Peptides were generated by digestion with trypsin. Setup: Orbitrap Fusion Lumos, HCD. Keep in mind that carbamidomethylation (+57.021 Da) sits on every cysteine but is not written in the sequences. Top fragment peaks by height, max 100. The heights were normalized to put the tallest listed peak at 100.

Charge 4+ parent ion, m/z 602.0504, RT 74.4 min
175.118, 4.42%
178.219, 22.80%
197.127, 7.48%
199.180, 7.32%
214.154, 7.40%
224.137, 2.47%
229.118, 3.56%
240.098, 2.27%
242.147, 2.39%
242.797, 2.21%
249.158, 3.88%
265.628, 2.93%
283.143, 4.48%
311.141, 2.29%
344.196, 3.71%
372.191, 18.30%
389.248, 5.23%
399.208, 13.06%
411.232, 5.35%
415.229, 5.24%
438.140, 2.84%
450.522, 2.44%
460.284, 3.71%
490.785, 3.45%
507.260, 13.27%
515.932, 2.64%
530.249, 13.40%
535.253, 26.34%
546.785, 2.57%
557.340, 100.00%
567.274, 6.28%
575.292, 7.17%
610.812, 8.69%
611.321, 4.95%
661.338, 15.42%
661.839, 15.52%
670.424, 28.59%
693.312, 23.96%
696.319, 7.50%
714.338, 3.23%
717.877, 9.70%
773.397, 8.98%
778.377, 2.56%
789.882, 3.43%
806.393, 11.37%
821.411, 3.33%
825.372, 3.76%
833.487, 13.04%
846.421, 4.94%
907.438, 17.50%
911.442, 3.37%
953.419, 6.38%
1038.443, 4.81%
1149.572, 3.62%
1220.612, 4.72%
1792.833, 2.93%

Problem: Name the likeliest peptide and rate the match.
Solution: QLLDDEEQLTAK[GG]TLYMSHR (very strong, 99%)

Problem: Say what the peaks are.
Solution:
y1: 175.118
a2: 214.154
b2-H2O: 224.137
b2: 242.147
y4++: 265.628
y3: 399.208
int. TAK[GG]: 415.229
y4: 530.249
b5-H2O: 567.274
y8++: 575.292
y9++: 610.812
y10++: 661.338
y10++ isotope: 661.839
y5: 693.312
b6-H2O: 696.319
y11++: 717.877
y12-NH3++: 773.397
y6: 806.393
y13++: 846.421
y7: 907.438
b8-H2O: 953.419
y8: 1149.572
y9: 1220.612